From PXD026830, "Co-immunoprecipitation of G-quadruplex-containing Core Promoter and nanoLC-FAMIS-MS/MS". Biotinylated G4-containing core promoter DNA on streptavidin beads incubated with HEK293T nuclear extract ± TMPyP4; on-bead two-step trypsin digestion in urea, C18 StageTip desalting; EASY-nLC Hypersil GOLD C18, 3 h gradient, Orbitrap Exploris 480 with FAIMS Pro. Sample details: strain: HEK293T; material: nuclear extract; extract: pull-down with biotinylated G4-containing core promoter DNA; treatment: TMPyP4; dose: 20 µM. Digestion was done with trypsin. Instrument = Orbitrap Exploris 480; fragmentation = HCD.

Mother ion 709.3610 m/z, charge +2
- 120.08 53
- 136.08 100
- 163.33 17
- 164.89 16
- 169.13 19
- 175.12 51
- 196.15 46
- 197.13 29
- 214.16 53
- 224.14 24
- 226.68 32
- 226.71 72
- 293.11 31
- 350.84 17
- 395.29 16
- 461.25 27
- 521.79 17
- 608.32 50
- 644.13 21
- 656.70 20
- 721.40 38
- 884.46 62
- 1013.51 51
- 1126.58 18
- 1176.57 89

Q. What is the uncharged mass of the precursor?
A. 1416.707 Da, which is the difference m/z − 1.00728 multiplied by 2.

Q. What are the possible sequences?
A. QLYEYLFNATR, near certain

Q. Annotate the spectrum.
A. y1 at 175.12, y4 at 461.25, y5 at 608.32, y6 at 721.40, y7 at 884.46, y8 at 1013.51, y9 at 1176.57, b2-H2O at 224.14, a2 at 214.16, int YE at 293.11, imm. F at 120.08, imm. Y at 136.08

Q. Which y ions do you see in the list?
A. y1, y4, y5, y6, y7, y8 and y9.

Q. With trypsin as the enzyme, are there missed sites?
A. Missed sites: 0.

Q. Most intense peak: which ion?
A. m/z 136.08 is assigned as imm. Y, that is, the immonium ion of tyrosine.

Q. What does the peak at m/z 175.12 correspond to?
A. m/z 175.12 is y1: the last residue (R), charge 1+.